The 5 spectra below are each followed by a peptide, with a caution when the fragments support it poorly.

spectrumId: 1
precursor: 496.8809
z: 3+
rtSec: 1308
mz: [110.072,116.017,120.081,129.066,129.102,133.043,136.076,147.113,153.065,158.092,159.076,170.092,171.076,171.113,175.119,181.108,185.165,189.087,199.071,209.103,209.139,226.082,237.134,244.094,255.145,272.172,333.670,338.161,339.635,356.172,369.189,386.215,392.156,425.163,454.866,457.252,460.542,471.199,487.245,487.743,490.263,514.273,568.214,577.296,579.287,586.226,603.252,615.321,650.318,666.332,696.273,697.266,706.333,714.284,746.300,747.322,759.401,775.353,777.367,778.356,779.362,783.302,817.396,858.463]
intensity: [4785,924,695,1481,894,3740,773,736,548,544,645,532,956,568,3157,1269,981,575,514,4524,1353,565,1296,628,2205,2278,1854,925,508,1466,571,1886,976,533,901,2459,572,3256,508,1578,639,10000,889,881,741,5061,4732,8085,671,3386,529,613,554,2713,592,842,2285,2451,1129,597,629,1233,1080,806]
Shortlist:
#1 HAFDDQC(+57.02)TGANPR (prob. 99%)
Peak annotations: 110.072 -> Imm-H, 120.081 -> Imm-F, 129.066 -> int. GA, 133.043 -> Imm-C(cam), 158.092 -> y1-NH3, 159.076 -> int. TG, 175.119 -> y1, 181.108 -> a2, 209.103 -> b2, 244.094 -> int. DQ, 255.145 -> y2-NH3, 272.172 -> y2, 338.161 -> b3-H2O, 356.172 -> b3, 369.189 -> y3-NH3, 386.215 -> y3, 457.252 -> y4, 471.199 -> b4, 514.273 -> y5, 568.214 -> b5-H2O, 586.226 -> b5, 615.321 -> y6, 696.273 -> b6-H2O, 714.284 -> b6, 775.353 -> y7

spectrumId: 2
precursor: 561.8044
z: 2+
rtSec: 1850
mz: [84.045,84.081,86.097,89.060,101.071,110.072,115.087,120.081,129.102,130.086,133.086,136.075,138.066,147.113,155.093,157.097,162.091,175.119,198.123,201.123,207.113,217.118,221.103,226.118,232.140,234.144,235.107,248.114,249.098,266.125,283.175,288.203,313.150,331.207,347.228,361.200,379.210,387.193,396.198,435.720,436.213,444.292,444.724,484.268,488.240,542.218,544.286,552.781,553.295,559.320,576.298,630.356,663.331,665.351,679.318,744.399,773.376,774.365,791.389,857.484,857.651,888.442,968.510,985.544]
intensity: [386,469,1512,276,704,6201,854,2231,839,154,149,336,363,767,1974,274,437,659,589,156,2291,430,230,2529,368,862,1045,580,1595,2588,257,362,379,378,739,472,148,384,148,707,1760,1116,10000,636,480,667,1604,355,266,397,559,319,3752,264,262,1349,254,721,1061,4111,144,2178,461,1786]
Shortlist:
#1 HQLNADIVGR (prob. 99%)
Peak annotations: 84.045 -> Imm-Q-NH3, 86.097 -> Imm-L/I, 101.071 -> Imm-Q, 110.072 -> Imm-H, 175.119 -> y1, 232.140 -> y2, 248.114 -> b2-H2O, 249.098 -> b2-NH3, 266.125 -> b2, 331.207 -> y3, 361.200 -> b3-H2O, 379.210 -> b3, 444.292 -> y4, 484.268 -> y9-H2O^2, 553.295 -> p-NH3^2, 559.320 -> y5, 630.356 -> y6, 679.318 -> b6, 744.399 -> y7, 857.484 -> y8, 968.510 -> y9-NH3, 985.544 -> y9

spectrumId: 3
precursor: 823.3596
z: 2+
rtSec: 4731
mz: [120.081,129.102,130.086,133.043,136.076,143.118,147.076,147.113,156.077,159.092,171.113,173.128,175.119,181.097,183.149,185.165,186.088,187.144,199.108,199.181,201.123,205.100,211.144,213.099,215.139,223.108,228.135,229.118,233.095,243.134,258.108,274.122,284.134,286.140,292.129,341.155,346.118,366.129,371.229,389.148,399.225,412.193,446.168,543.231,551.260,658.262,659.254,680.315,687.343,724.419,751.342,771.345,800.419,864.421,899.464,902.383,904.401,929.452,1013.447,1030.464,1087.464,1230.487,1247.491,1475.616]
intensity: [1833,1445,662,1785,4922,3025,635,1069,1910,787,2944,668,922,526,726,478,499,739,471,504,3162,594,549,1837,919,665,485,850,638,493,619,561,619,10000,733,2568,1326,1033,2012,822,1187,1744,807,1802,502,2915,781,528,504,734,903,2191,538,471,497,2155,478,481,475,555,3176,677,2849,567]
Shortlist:
#1 AVDIC(+57.02)GQMIDMAGAGH (prob. 99%)
Peak annotations: 133.043 -> Imm-C(cam), 143.118 -> a2, 156.077 -> y1, 171.113 -> b2, 186.088 -> int. GQ, 201.123 -> int. DI-CO, 213.099 -> y2, 229.118 -> int. DI, 274.122 -> int. IC(+57.02), 284.134 -> y3, 286.140 -> b3, 341.155 -> y4, 346.118 -> int. C(+57.02)GQ, 371.229 -> a4, 389.148 -> int. DIC(+57.02), 399.225 -> b4, 412.193 -> y5, 446.168 -> int. DIC(+57.02)G, 543.231 -> y6, 658.262 -> y7, 771.345 -> y8, 902.383 -> y9, 1087.464 -> y11, 1230.487 -> y12-NH3, 1247.491 -> y12, 1475.616 -> y14

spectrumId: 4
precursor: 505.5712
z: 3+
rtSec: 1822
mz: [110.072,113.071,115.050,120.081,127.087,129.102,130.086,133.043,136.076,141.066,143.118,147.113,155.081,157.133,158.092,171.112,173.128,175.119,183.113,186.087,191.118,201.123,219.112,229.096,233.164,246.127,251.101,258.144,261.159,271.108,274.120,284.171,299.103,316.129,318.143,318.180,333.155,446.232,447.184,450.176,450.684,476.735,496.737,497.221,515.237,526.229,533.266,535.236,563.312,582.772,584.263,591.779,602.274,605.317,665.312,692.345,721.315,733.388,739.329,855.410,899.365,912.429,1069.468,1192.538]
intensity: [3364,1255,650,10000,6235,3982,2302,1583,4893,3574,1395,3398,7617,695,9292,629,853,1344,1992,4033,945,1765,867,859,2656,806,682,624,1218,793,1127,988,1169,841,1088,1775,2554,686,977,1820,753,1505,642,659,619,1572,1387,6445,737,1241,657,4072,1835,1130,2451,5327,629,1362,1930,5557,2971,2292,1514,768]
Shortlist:
#1 NAFLGIC(+57.02)HSC(+57.02)AHK (prob. 99%)
Peak annotations: 110.072 -> Imm-H, 120.081 -> Imm-F, 129.102 -> y1-H2O, 130.086 -> y1-NH3, 133.043 -> Imm-C(cam), 143.118 -> int. LG-CO, 147.113 -> y1, 158.092 -> a2, 171.112 -> int. LG, 186.087 -> b2, 191.118 -> int. AF-CO, 219.112 -> int. AF, 233.164 -> int. FL-CO, 246.127 -> int. IC(+57.02)-CO, 261.159 -> int. FL, 274.120 -> int. IC(+57.02), 284.171 -> y2, 316.129 -> b3-NH3, 318.180 -> int. FLG, 333.155 -> b3, 515.237 -> y4, 526.229 -> y9-H2O^2, 535.236 -> y9^2, 582.772 -> y10-H2O^2, 584.263 -> y5-H2O, 591.779 -> y10^2, 602.274 -> y5, 665.312 -> y11^2, 721.315 -> y6-H2O, 739.329 -> y6, 899.365 -> y7, 1069.468 -> y9

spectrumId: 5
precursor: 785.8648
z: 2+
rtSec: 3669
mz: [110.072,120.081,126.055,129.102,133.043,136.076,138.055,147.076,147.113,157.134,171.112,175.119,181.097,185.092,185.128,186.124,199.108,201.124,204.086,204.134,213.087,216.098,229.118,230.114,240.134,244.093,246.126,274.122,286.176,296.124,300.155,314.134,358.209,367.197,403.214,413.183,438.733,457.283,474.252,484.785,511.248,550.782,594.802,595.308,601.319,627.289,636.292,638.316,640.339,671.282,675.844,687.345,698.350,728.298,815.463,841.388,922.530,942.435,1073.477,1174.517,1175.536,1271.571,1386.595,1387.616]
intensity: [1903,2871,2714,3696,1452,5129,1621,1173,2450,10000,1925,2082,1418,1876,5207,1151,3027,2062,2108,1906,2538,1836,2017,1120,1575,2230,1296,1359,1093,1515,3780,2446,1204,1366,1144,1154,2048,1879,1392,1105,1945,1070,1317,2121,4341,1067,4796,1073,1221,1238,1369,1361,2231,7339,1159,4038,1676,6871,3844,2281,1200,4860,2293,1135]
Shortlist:
#1 AIDPTMTIGC(+57.02)GSYGK (prob. 50%)
#2 ALDPTMTIGC(+57.02)GSYGK (prob. 50%)
The I/L forms fit the peaks equally well.
Peak annotations (first sequence): 129.102 -> y1-H2O, 133.043 -> Imm-C(cam), 136.076 -> Imm-Y, 147.113 -> y1, 157.134 -> a2, 171.112 -> int. IG, 181.097 -> int. PT-H2O, 185.092 -> int. DP-CO, 185.128 -> b2, 186.124 -> y2-H2O, 199.108 -> int. PT, 201.124 -> int. ID-CO, 204.134 -> y2, 213.087 -> int. DP, 229.118 -> int. ID, 296.124 -> int. DPT-H2O, 300.155 -> b3, 314.134 -> int. DPT, 367.197 -> y3, 511.248 -> y5, 627.289 -> y12-H2O^2, 636.292 -> y12^2, 671.282 -> y6, 728.298 -> y7, 841.388 -> y8, 942.435 -> y9, 1073.477 -> y10, 1174.517 -> y11, 1271.571 -> y12, 1386.595 -> y13

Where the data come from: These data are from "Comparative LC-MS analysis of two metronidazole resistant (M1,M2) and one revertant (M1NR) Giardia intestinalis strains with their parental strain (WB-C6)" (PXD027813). Taxon: Giardia lamblia ATCC 50803. Conditions of this sample: material: trophozoite cells; medium: TYI-S-33; strain: WB-C6; genotype: parental, metronidazole sensitive. Protease used: trypsin. Recorded with HCD fragmentation (instrument: Q Exactive Plus).